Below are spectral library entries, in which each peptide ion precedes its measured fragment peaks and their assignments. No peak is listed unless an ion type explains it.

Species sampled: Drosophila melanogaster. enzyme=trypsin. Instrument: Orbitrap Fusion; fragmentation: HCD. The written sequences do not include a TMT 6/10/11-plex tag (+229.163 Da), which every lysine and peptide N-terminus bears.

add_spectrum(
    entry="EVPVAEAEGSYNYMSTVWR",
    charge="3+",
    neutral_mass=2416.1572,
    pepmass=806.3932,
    mz_values=np.array([136.08, 158.09, 159.09, 173.09, 175.12, 183.08, 197.13, 201.09, 230.17, 250.12, 258.11, 278.11, 331.22, 344.17, 359.21, 361.20, 397.21, 409.15, 430.29, 441.18, 458.28, 460.27, 543.30, 555.33, 561.31, 626.41, 648.35, 654.40, 697.44, 725.44, 779.39, 826.49, 854.48, 925.52, 942.45, 1039.47, 1054.56, 1056.49, 1111.58, 1180.60, 1198.62, 1219.56, 1306.59, 1346.59, 1363.61, 1492.65]),
    intensity_values=np.array([34, 3, 6, 8, 23, 4, 3, 36, 18, 6, 4, 14, 9, 15, 33, 18, 4, 3, 15, 4, 95, 8, 4, 15, 10, 17, 31, 100, 8, 81, 36, 8, 58, 21, 30, 6, 11, 33, 5, 10, 4, 15, 10, 5, 21, 6]),
    ann=["imm(Y)", "y1-NH3", "imm(W)", "int AE-CO", "y1", "int AE-H2O", "int VP", "int AE", "tag ion", "int YN-CO", "int AEG", "int YN", "a1", "y2-NH3", "b1", "y2", "int PVAE", "int NYM", "a2", "int YNY", "b2", "y3", "y4-H2O", "b3", "y4", "a4", "y5", "b4", "a5", "b5", "y6", "a6", "b6", "b7", "y7", "y8-NH3", "b8", "y8", "b9", "b10-H2O", "b10", "y9", "y10", "y11-NH3", "y11", "y12"]
)
Match confidence: 0.99

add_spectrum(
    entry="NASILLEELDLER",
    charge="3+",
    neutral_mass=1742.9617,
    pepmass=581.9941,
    mz_values=np.array([158.09, 175.12, 199.18, 201.12, 215.14, 225.12, 227.18, 229.12, 230.17, 231.10, 241.08, 243.13, 259.09, 287.13, 304.16, 340.15, 344.21, 354.17, 358.16, 372.18, 387.25, 400.22, 415.25, 417.25, 474.29, 484.27, 487.20, 502.28, 514.26, 515.25, 532.27, 587.37, 597.36, 615.37, 645.36, 700.45, 728.45, 756.39, 774.40, 841.53, 885.43, 903.44, 970.58, 1016.53, 1099.62, 1129.61]),
    intensity_values=np.array([2, 20, 4, 4, 8, 1, 3, 4, 4, 2, 3, 10, 5, 4, 6, 2, 6, 2, 4, 2, 3, 3, 13, 34, 5, 16, 2, 67, 1, 3, 25, 21, 14, 100, 27, 5, 70, 6, 32, 11, 11, 44, 4, 23, 2, 4]),
    ann=["y1-NH3", "y1", "int IL-CO", "int SI", "int LE-CO", "int LE-H2O", "int IL", "int LD", "tag ion", "int EE-CO", "int EE-H2O", "int LE", "int EE", "y2-NH3", "y2", "int ELD-H2O", "b1", "int LEE-H2O", "int ELD", "int LEE", "a2", "y3-NH3", "b2", "y3", "a3", "b3-H2O", "int EELD", "b3", "y4-H2O", "y4-NH3", "y4", "a4", "b4-H2O", "b4", "y5", "a5", "b5", "y6-H2O", "y6", "b6", "y7-H2O", "y7", "b7", "y8", "b8", "y9"]
)
Match confidence: 0.99